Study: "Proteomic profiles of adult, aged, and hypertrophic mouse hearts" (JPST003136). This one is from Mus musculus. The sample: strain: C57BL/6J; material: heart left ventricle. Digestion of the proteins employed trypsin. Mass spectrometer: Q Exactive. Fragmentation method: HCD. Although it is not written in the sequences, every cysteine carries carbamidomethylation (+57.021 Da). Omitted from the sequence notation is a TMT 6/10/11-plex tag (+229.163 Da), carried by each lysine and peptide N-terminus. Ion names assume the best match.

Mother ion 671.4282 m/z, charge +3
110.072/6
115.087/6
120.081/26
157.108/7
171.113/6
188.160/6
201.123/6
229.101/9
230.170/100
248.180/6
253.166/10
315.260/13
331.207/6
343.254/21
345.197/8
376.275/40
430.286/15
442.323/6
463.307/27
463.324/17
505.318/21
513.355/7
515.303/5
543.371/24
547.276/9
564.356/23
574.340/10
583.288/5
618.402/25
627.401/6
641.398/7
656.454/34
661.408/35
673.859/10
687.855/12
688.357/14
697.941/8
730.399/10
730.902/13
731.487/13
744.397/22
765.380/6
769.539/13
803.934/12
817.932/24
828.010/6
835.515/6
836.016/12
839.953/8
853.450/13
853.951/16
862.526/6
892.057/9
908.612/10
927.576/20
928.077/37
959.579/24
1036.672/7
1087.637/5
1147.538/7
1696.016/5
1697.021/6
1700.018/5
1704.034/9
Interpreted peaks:
mz,ion
376.275,y1 +K
505.318,y2 +E
253.166,y2(2+)
618.402,y3 +L
731.487,y4 +I
862.526,y5 +M
959.579,y6 +P
1087.637,y7 +Q
835.515,y12(2+)
343.254,b1 +L
430.286,b2 +S
543.371,b3 +L
656.454,b4 +I
769.539,b5 +L
463.324,b6(2+) +R
641.398,b9(2+) +QPM
697.941,b10(2+) +I
908.612,b6-NH3
1036.672,b7-NH3
315.260,a1
230.170,whole tag
836.016,y12(2+)+i
Best hit: LSLILRQPMILEK
Certainty: very high
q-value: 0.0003; Source protein: Elongation factor Tu, mitochondrial (Tufm, Q8BFR5); Location: 406-418; Order not shown by the fragments: none